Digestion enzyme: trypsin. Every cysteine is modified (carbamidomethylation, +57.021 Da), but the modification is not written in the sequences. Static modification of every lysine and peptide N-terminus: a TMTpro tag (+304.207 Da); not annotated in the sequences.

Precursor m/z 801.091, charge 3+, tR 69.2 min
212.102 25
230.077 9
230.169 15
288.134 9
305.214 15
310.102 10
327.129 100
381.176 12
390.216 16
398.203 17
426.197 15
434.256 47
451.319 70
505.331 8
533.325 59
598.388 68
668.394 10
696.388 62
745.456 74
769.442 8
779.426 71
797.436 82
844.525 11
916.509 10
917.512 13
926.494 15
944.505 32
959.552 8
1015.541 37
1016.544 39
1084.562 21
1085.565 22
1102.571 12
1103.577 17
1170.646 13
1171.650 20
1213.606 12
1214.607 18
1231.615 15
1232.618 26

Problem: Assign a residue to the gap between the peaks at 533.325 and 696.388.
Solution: The two peaks differ by 163.063; this matches tyrosine (Y), residue mass 163.063.

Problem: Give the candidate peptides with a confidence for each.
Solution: EVYTFASEPNDVFFK
Confidence: confident, 99%
Not ruled out: none

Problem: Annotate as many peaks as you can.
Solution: [(212.10, "int(PN)"), (230.08, "int(ND)"), (305.21, "tag ion"), (327.13, "int(PND)"), (426.20, "int(PNDV)"), (434.26, "b1"), (451.32, "y1"), (505.33, "a2"), (533.33, "b2"), (598.39, "y2"), (668.39, "a3"), (696.39, "b3"), (745.46, "y3"), (769.44, "a4"), (779.43, "b4-H2O"), (797.44, "b4"), (844.53, "y4"), (916.51, "a5"), (926.49, "b5-H2O"), (944.51, "b5"), (959.55, "y5"), (1015.54, "b6"), (1016.54, "b6 13C"), (1084.56, "b7-H2O"), (1085.57, "b7-H2O 13C"), (1102.57, "b7"), (1170.65, "y7"), (1213.61, "b8-H2O"), (1214.61, "b8-H2O 13C"), (1231.62, "b8")]

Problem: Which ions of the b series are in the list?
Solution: b1, b2, b3, b4, b5, b6, b7 and b8.

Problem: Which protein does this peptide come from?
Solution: Collagen alpha-3(VI) chain (COL6A3, P12111), residues 2782 to 2796.

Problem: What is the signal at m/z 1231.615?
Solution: What appears at m/z 1231.615 is b8, namely the first 8 residues (EVYTFASE), charge 1+.

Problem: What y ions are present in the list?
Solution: y1, y2, y3, y4, y5 and y7.